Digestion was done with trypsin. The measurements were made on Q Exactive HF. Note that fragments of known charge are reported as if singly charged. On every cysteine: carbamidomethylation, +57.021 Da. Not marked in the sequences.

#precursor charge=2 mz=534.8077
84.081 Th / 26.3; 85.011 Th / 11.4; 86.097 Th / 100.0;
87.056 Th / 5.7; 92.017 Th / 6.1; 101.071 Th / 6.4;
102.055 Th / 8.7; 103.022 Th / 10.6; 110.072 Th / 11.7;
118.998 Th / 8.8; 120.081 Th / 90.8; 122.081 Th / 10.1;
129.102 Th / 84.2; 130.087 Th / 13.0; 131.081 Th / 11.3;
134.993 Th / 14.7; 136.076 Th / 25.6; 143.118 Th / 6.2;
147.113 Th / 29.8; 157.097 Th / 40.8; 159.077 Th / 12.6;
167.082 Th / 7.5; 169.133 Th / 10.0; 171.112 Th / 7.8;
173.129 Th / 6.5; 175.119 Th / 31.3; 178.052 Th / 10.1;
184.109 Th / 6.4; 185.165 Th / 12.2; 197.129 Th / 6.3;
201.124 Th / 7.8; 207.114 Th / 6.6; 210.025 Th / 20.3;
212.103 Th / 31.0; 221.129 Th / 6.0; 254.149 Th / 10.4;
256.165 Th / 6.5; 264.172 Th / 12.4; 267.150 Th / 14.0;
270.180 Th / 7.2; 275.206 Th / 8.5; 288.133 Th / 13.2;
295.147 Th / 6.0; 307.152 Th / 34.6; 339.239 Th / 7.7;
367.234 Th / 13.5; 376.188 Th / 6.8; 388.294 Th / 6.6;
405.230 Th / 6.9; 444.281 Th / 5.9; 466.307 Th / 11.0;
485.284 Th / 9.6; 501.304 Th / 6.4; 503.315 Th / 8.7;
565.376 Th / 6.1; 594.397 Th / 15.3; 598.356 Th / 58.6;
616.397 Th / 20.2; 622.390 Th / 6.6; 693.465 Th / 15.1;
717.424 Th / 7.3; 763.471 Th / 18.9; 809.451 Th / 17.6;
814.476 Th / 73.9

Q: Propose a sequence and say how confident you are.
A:
  GTFFLDLKK: near certain

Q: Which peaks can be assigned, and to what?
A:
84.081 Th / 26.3 imm(K-17); 85.011 Th / 11.4 ?; 86.097 Th / 100.0 imm(L/I);
87.056 Th / 5.7 ?; 92.017 Th / 6.1 ?; 101.071 Th / 6.4 ?;
102.055 Th / 8.7 ?; 103.022 Th / 10.6 ?; 110.072 Th / 11.7 ?;
118.998 Th / 8.8 ?; 120.081 Th / 90.8 imm(F); 122.081 Th / 10.1 ?;
129.102 Th / 84.2 y1-18; 130.087 Th / 13.0 y1-17; 131.081 Th / 11.3 a2;
134.993 Th / 14.7 ?; 136.076 Th / 25.6 ?; 143.118 Th / 6.2 ?;
147.113 Th / 29.8 y1; 157.097 Th / 40.8 ?; 159.077 Th / 12.6 b2;
167.082 Th / 7.5 ?; 169.133 Th / 10.0 ?; 171.112 Th / 7.8 ?;
173.129 Th / 6.5 ?; 175.119 Th / 31.3 ?; 178.052 Th / 10.1 ?;
184.109 Th / 6.4 ?; 185.165 Th / 12.2 ?; 197.129 Th / 6.3 ?;
201.124 Th / 7.8 ?; 207.114 Th / 6.6 ?; 210.025 Th / 20.3 ?;
212.103 Th / 31.0 ?; 221.129 Th / 6.0 ?; 254.149 Th / 10.4 ?;
256.165 Th / 6.5 ?; 264.172 Th / 12.4 ?; 267.150 Th / 14.0 ?;
270.180 Th / 7.2 ?; 275.206 Th / 8.5 y2; 288.133 Th / 13.2 b3-18;
295.147 Th / 6.0 ?; 307.152 Th / 34.6 ?; 339.239 Th / 7.7 ?;
367.234 Th / 13.5 ?; 376.188 Th / 6.8 internal FLD; 388.294 Th / 6.6 y3;
405.230 Th / 6.9 ?; 444.281 Th / 5.9 ?; 466.307 Th / 11.0 ?;
485.284 Th / 9.6 ?; 501.304 Th / 6.4 ?; 503.315 Th / 8.7 y4;
565.376 Th / 6.1 ?; 594.397 Th / 15.3 ?; 598.356 Th / 58.6 ?;
616.397 Th / 20.2 y5; 622.390 Th / 6.6 ?; 693.465 Th / 15.1 ?;
717.424 Th / 7.3 ?; 763.471 Th / 18.9 y6; 809.451 Th / 17.6 ?;
814.476 Th / 73.9 ?

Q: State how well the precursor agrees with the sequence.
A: The expected m/z is 534.8080, making the error -0.6 ppm.

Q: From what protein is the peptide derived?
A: 2-acyl-1-lysophosphatidylinositol acyltransferase (CST26, P38226, Saccharomyces cerevisiae), residues 87 to 95.

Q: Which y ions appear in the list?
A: y1, y2, y3, y4, y5 and y6.